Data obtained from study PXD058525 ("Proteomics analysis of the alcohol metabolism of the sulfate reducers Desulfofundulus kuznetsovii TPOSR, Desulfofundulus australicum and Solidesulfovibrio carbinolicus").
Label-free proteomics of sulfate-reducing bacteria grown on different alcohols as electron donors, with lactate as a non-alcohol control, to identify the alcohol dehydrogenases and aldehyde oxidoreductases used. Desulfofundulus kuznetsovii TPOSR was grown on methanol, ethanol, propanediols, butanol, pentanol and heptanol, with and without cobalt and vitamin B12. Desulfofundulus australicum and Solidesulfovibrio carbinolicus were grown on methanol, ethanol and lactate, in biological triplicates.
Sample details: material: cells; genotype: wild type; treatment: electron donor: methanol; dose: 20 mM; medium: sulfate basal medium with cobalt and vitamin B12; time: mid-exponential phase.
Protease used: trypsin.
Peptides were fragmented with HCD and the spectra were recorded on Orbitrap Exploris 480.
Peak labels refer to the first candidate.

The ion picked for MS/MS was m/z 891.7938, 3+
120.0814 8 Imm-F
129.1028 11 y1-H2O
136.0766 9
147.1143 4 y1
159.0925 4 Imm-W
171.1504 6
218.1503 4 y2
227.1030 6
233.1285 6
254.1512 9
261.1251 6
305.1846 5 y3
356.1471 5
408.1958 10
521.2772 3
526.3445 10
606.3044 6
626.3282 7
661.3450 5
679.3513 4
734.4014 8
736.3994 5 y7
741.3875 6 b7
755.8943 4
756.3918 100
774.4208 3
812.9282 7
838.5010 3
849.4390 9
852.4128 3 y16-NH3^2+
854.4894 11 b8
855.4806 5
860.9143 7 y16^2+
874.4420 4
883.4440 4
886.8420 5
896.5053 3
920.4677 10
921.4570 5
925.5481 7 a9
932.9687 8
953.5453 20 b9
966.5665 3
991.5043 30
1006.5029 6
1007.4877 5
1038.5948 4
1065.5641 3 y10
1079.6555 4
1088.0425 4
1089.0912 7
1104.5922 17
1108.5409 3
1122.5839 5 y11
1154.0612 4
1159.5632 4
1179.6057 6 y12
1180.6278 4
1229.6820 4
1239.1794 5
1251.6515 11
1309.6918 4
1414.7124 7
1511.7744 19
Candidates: {"RELGDLGLVPEEWGGDTIFANVSAK": "90%"}
PTMs: none; Calculated monoisotopic mass: 2672.3446 Da; Precursor mass error: +5.6 ppm; Protein match: Translation initiation factor IF-2 (infB, A0A4P6HNW6); Position in protein: 591-615; Measured neutral mass: 2672.360 Da; Stretches of unproven order: R1-G7, P10-W13, D16-I18, F19-V22